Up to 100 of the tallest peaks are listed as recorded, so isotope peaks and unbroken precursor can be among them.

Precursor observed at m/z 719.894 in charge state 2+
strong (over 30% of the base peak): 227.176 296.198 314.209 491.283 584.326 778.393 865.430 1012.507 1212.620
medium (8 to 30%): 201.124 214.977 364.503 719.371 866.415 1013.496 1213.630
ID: IISIFSGTEK(+72.02)GSK (prob. 85%); else something unlisted (prob. 15%)
PTMs: lactylation on K10 | Calculated monoisotopic mass: 1437.7715 Da | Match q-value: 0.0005 | Source protein: Serine/threonine-protein kinase PAK 2 (PAK2, Q13177) | Location: 53-65 | Organism: Homo sapiens | Order taken from the database: G7-E9, K10-K13
Annotation: 201.124 -> int. IS; 227.176 -> b2; 296.198 -> b3-H2O; 314.209 -> b3; 491.283 -> y4; 778.393 -> y7; 865.430 -> y8; 1012.507 -> y9; 1212.620 -> y11; 1213.630 -> y11 isotope

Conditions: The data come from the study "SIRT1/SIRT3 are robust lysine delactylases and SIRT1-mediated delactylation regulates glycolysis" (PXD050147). The sample was prepared from Homo sapiens. HepG2 cell lysates were digested in solution with trypsin. Peptides were enriched with pan anti-Kla or pan anti-Kac antibody beads in NETN buffer, eluted with 0.1% TFA, and analysed label-free on a Q Exactive HF. Experimental condition: strain: HepG2; material: cells; health: hepatoblastoma; genotype: wild type; extract: lysine lactylation peptide enrichment (pan anti-Kla). Cleavage enzyme: trypsin. Setup: Q Exactive HF, HCD.